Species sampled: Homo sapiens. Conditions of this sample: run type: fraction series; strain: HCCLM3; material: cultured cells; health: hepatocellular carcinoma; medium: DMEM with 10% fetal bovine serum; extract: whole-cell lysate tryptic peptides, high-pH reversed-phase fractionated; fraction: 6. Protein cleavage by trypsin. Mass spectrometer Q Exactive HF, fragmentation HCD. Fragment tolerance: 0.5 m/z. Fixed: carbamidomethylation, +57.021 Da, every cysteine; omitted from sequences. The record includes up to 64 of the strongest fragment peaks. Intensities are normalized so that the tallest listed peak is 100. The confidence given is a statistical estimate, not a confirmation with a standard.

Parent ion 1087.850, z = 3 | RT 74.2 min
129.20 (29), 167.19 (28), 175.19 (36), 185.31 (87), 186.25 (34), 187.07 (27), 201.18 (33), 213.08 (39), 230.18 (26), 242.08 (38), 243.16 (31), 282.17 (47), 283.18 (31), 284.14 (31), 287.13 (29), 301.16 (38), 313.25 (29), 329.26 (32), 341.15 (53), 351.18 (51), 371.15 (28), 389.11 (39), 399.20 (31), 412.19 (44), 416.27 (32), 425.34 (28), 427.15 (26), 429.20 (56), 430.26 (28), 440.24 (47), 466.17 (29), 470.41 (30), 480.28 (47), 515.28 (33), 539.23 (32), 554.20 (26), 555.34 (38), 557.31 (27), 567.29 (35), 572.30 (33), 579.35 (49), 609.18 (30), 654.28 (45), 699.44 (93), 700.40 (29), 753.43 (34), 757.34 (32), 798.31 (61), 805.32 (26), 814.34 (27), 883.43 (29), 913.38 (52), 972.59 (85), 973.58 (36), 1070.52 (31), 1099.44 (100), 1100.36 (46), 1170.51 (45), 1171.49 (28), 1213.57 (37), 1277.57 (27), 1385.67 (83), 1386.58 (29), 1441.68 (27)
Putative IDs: {"VSLEPSIMYNVTELNSVSQAGECVSTFGSR": "90%"}
Mods: only the fixed ones
Explained intensity: 26%
Backbone bonds with an ion: 10 of 29
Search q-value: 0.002
Protein's organism: Homo sapiens
Precursor neutral mass: 3260.528 Da
Peak labels:
y1: 175.19
b3-H2O: 282.17
b4: 429.20
y4: 466.17
y5: 567.29
y6: 654.28
y7: 753.43
y8: 913.38
y10: 1099.44
y10 isotope: 1100.36
y11: 1170.51
y11 isotope: 1171.49
y13: 1385.67
y13 isotope: 1386.58